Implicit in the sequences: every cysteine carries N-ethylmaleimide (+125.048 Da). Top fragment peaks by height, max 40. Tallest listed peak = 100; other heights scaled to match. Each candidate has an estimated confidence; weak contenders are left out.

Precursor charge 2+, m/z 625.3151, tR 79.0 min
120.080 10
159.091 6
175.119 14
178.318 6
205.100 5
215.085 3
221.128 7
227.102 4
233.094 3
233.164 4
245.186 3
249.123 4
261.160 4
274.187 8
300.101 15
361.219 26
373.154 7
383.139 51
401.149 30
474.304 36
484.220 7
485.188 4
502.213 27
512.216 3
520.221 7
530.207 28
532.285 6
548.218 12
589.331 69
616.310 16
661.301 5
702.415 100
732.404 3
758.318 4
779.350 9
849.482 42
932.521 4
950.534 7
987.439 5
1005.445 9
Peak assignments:
m/z 175.119: y1
m/z 274.187: y2
m/z 361.219: y3
m/z 474.304: y4
m/z 589.331: y5
m/z 702.415: y6
m/z 849.482: y7
m/z 950.534: y8
m/z 300.101: b3
m/z 401.149: b4
m/z 548.218: b5
m/z 661.301: b6
m/z 932.521: y8-H2O
m/z 532.285: y9-H2O²⁺
m/z 383.139: b4-H2O
m/z 530.207: b5-H2O
m/z 758.318: b7-H2O
m/z 373.154: a4
m/z 520.221: a5
m/z 616.310: precursor-H2O²⁺
m/z 205.100: int(MT-CO)
m/z 215.085: int(MT-H2O)
m/z 221.128: int(TF-CO)
m/z 233.094: int(MT)
m/z 233.164: int(FL-CO)
m/z 249.123: int(TF)
m/z 261.160: int(FL)
m/z 120.080: imm(F)
Candidate sequences:
- [Glu->pyro-Glu]-EGMTFLDLSVR, moderate
Precursor neutral mass: 1248.616 Da

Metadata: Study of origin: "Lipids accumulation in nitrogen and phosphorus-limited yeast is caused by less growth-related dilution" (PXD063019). Organisms in this study: Yarrowia lipolytica and Rhodotorula toruloides. Experimental condition: strain: IFO0880; material: cells; method: label-free data-dependent acquisition, Orbitrap Fusion Lumos. The sample was digested using trypsin. Frag. method: HCD.